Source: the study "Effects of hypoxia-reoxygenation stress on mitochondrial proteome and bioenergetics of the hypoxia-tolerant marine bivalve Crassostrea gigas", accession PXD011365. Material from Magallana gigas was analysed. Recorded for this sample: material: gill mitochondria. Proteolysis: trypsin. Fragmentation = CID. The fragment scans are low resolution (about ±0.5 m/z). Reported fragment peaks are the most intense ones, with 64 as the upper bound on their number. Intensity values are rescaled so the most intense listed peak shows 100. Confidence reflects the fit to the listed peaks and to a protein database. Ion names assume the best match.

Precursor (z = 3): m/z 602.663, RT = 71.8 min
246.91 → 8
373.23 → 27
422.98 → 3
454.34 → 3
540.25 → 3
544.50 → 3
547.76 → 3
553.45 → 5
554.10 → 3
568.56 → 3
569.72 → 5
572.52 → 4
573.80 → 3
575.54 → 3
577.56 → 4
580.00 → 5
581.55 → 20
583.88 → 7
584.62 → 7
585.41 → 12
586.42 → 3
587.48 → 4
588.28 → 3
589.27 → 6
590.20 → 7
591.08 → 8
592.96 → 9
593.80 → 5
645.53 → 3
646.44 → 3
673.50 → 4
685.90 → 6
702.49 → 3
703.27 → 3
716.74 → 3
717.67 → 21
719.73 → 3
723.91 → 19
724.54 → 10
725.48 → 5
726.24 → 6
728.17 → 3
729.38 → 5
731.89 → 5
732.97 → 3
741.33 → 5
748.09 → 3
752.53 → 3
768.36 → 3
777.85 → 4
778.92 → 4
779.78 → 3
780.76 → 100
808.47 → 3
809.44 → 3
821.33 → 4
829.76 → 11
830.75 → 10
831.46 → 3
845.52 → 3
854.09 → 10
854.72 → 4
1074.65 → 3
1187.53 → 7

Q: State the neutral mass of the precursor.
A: 1804.967 Da, found by subtracting 1.00728 from the m/z and multiplying the difference by 3.

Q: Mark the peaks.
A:
373.23: y3
729.38: y6
673.50: y11^2+
723.91: y12^2+
780.76: y13^2+
854.09: y14^2+
246.91: b2
702.49: b6
717.67: b12^2+

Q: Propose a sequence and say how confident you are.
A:
1) VM[Oxidation]ITLQLFDKIDPEK (firm, 99%)

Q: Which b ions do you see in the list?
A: b2, b6 and b12.